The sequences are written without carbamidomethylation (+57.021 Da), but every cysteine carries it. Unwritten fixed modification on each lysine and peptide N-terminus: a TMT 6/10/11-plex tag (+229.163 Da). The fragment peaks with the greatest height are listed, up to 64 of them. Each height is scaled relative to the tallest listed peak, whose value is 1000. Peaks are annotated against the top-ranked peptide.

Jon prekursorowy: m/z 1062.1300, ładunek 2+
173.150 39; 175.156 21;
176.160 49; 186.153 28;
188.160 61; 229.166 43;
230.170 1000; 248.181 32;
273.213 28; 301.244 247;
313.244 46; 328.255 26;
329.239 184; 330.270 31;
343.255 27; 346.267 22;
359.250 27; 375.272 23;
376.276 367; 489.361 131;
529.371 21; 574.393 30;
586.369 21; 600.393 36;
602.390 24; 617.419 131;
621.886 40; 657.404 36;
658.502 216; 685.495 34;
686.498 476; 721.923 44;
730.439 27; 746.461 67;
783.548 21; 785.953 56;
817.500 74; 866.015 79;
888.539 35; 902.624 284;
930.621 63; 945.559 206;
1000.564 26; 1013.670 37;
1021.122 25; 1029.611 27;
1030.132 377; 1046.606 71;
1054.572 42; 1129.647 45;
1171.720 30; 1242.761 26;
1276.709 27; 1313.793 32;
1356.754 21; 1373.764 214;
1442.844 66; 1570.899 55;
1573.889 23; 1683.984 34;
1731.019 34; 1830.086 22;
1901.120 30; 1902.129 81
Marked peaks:
376.276  y1 +K
489.361  y2 +I
617.419  y3 +Q
746.461  y4 +E
817.500  y5 +A
888.539  y6 +A
945.559  y7 +G
1046.606  y8 +T
329.239  b1 +V
686.498  b2 +K
783.548  b3 +P
930.621  b4 +F
359.250  y1-NH3
600.393  y3-NH3
1129.647  y9-CH4SO
1276.709  y10-CH4SO
1373.764  y11-CH4SO
1731.019  y12-CH4SO
1171.720  b7-CH4SO
1242.761  b8-CH4SO
1313.793  b9-CH4SO
1442.844  b10-CH4SO
1570.899  b11-CH4SO
1683.984  b12-CH4SO
301.244  a1
658.502  a2
902.624  a4
1030.132  precursor-CH4SO^2
602.390  internal KPF
230.170  cleaved tag
Top candidate: VKPFM(ox)TGAAEQIK
Certainty: 0.99
Alternative assignments: none
Elemental formula: C88[13C]12H166N19[15N]3O25S
Calculated monoisotopic mass: 2122.2429 Da
Explained intensity: 79%
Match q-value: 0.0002
Protein: Translationally-controlled tumor protein (Tpt1, P63028)
Protein positions: 111-123
Organism: Mus musculus
Measured neutral mass: 2122.245 Da
Residues whose order the peaks leave open: none

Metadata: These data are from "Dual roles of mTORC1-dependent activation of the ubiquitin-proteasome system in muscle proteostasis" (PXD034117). Sampled organism(s): Mus musculus. Sample conditions: material: skeletal muscle. Proteins were cut into peptides with trypsin. Acquisition instrument: Q Exactive HF.